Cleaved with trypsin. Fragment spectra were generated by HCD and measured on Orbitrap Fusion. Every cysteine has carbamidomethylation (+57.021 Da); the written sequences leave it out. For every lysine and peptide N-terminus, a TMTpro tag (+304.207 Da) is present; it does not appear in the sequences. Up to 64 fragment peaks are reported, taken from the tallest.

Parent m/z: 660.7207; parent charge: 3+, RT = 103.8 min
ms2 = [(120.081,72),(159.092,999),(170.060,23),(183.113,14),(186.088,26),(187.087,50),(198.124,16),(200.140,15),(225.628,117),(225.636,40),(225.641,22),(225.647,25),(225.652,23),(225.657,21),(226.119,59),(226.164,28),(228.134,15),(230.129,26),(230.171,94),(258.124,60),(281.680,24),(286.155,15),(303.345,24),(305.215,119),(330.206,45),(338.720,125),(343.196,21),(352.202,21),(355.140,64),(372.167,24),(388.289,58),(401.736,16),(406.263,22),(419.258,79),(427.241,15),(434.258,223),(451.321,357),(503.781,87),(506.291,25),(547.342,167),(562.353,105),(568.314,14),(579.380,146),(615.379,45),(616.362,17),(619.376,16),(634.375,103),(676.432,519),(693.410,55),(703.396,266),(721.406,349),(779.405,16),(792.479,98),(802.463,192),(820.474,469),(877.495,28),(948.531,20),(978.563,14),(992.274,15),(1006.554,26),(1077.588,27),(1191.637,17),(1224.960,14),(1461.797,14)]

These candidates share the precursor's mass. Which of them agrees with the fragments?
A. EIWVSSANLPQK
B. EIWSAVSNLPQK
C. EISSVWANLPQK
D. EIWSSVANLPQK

Pick C, EISSVWANLPQK.

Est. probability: 99%
Peak labels:
Imm-W: 159.09
internal AN: 186.09
internal PQ-CO: 198.12
internal NL-CO: 200.14
internal PQ: 226.12
y1++: 226.16
internal NL: 228.13
internal WA-CO: 230.13
internal WA: 258.12
y2-NH3++: 281.68
internal VW: 286.16
cleaved tag: 305.22
y3-NH3++: 330.21
y3++: 338.72
internal WAN: 372.17
a1: 406.26
b1: 434.26
y1: 451.32
b2: 547.34
y2-NH3: 562.35
y2: 579.38
b3-H2O: 616.36
b3: 634.38
y3: 676.43
a4: 693.41
b4-H2O: 703.40
b4: 721.41
a5: 792.48
b5-H2O: 802.46
b5: 820.47
a6: 978.56
b6: 1006.55
b7: 1077.59
b8: 1191.64